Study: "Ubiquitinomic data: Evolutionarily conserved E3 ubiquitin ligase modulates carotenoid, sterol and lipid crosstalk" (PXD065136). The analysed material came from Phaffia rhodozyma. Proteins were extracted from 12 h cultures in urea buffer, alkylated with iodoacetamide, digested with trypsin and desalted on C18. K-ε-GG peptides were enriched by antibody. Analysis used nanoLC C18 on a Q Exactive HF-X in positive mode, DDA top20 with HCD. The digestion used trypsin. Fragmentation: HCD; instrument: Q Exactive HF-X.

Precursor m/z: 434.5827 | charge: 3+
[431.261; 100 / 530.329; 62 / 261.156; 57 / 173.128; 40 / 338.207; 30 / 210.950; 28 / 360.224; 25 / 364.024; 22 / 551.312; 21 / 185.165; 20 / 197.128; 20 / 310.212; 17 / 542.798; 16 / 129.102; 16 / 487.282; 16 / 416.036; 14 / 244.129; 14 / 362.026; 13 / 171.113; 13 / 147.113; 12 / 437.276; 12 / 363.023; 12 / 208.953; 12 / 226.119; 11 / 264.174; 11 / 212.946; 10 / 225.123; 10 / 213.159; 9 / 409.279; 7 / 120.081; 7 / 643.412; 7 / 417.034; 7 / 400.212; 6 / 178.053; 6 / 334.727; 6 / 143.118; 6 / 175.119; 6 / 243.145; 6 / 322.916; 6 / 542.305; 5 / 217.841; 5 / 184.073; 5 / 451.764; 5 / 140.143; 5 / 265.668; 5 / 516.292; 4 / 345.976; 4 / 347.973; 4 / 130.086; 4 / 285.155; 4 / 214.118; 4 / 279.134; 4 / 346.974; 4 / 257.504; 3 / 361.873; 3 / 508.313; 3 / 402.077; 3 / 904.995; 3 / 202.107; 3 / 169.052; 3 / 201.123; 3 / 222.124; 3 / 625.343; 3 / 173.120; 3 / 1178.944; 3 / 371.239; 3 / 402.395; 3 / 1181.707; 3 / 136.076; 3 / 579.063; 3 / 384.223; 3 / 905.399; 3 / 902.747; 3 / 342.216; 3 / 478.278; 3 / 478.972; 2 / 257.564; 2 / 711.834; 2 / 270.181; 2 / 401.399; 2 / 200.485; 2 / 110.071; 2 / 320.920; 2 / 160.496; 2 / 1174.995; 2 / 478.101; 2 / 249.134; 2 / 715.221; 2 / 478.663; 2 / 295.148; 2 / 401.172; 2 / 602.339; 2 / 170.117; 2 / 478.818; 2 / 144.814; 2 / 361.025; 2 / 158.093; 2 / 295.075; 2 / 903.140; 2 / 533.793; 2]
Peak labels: 175.12 is y1, 371.24 is y3, 264.17 is y4++, 451.76 is y7++, 487.28 is y8++, 551.31 is y9++, 201.12 is b2, 158.09 is y1-NH3, 625.34 is y5-NH3, 478.28 is y8-H2O++, 542.31 is y9-H2O++, 542.80 is y9-NH3++, 173.13 is a2, 120.08 is imm F
Peptide call: SLQAFLDRPVR - 99%
Monoisotopic mass: 1300.7252 Da
Mass error: +0.8 ppm
Bonds covered: 6 of 10
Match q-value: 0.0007
Protein match: Alpha-mannosyltransferase (A0A0F7SRE0)
Protein positions: 161-171
Stretches of unproven order: S1-L2, F5-D7, P9-V10